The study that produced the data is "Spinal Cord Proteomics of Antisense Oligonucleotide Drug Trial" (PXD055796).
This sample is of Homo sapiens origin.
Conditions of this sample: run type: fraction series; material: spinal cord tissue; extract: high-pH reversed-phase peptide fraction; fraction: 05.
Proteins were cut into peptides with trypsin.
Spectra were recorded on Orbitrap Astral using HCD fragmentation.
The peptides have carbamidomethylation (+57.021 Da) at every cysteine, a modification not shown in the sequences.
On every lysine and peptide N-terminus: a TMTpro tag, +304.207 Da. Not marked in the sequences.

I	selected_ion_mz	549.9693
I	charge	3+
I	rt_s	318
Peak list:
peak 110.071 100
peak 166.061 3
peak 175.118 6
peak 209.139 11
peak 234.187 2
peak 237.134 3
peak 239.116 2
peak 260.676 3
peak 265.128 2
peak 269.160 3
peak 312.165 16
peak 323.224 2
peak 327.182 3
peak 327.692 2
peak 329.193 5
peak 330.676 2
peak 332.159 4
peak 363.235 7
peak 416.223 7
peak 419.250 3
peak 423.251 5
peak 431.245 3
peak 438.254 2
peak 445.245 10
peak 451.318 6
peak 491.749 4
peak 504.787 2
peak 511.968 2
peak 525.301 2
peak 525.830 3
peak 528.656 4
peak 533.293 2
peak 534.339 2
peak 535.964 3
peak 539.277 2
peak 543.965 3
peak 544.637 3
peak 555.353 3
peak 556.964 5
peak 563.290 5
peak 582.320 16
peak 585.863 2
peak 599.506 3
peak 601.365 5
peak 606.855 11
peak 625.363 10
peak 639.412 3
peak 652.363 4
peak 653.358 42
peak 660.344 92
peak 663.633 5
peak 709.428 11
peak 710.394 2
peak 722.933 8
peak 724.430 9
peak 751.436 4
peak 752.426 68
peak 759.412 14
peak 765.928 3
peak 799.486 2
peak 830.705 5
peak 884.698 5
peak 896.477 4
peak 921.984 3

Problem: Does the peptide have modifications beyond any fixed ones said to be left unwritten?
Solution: The answer is no.

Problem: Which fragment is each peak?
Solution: 175.12 [y(1) +R], 329.19 [y(3) +PG], 416.22 [y(4) +S], 563.29 [y(5) +F], 660.34 [y(6) +P], 330.68 [y(6)++], 759.41 [y(7) +V], 896.48 [y(8) +H], 525.30 [b(2) +GY], 582.32 [b(3) +G], 653.36 [b(4) +A], 752.43 [b(5) +V], 445.25 [b(6)++ +H], 312.17 [y(3)-NH3], 625.36 [a(4)], 724.43 [a(5)], 543.97 [p-H2O+++], 209.14 [VH-CO internal], 237.13 [VH internal], 332.16 [PFS internal], 110.07 [Imm-H]

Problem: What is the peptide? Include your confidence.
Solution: GYGAVHVPFSPGR 0.99

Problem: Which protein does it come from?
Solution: B9 domain-containing protein 1 (B9D1, Q9UPM9), residues 102 to 114.

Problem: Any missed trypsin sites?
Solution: No missed cleavages.

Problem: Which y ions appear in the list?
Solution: y1, y3, y4, y5, y6, y7 and y8.

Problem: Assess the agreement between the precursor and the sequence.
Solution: Calculation gives m/z 549.9691, hence an error of +0.4 ppm.